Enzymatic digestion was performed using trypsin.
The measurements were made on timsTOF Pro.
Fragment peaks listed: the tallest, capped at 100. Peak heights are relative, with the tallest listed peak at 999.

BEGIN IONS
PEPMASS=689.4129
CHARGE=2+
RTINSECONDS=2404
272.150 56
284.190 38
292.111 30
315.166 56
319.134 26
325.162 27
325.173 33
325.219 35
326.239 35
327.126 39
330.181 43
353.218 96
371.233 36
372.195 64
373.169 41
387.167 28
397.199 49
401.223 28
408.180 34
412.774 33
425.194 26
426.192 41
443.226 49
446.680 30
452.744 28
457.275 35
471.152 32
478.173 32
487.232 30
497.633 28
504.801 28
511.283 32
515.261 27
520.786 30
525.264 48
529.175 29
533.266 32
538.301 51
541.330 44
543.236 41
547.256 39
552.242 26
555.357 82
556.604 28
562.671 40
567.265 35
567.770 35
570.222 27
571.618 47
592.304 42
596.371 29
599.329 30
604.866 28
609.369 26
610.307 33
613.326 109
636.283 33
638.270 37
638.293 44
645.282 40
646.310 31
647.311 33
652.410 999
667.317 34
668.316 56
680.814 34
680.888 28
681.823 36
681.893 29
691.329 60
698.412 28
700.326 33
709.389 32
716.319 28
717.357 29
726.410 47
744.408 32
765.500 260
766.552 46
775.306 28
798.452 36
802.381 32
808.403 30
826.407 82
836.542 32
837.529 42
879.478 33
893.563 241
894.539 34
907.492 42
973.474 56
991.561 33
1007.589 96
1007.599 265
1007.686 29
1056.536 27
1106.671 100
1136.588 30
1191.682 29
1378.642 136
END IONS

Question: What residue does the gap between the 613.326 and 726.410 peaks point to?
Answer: The residue mass of leucine or isoleucine (L/I) is 113.084, which matches the gap of 113.084.

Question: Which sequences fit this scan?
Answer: AVTVNGAIPGPLIR
Match confidence: 0.99

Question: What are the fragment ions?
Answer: 555.357 y5 | 652.410 y6 | 765.500 y7 | 836.542 y8 | 893.563 y9 | 1007.599 y10 | 1106.671 y11 | 371.233 b4 | 613.326 b7 | 726.410 b8 | 353.218 b4-H2O | 525.264 b6-NH3 | 709.389 b8-NH3 | 680.888 prec-NH3 2+ | 315.166 internal TVN

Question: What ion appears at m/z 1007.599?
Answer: mz=1007.599; ion=y10; description=the last 10 residues (NGAIPGPLIR), charge 1+

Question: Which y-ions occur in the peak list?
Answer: y5, y6, y7, y8, y9, y10 and y11.